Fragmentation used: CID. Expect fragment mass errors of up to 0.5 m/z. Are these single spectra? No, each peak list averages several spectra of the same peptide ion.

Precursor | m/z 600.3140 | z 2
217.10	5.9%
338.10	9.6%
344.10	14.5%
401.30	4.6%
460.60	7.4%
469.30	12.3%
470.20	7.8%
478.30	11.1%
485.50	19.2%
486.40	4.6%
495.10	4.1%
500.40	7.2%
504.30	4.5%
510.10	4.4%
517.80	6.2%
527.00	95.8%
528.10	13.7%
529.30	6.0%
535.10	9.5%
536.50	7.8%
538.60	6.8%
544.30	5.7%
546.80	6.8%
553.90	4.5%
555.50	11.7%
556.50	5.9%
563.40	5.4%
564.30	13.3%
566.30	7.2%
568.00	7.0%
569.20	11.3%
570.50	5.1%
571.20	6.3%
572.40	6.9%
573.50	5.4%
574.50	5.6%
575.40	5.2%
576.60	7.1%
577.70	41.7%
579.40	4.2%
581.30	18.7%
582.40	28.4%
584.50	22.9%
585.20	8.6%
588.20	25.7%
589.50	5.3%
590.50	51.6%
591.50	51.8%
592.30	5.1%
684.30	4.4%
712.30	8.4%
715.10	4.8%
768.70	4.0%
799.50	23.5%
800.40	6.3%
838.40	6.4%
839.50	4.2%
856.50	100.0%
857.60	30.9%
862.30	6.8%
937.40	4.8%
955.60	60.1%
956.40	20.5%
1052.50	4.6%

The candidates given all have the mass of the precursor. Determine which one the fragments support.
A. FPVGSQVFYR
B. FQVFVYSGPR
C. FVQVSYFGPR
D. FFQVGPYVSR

A: FPVGSQVFYR.

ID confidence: firm, 99%
Interpreted peaks: 856.50 (y7); 527.00 (y9(2+)); 955.60 (y8); 591.50 (parent-H2O(2+)); 857.60 (y7 iso1); 799.50 (y6); 584.50 (y4); 956.40 (y8 iso1); 485.50 (y3); 344.10 (b3); 469.30 (y8-H2O(2+)); 478.30 (y8(2+)); 338.10 (y2); 712.30 (y5); 566.30 (y4-H2O); 838.40 (y7-H2O); 800.40 (y6 iso1); 217.10 (a2); 401.30 (b4); 486.40 (y3 iso1); 1052.50 (y9)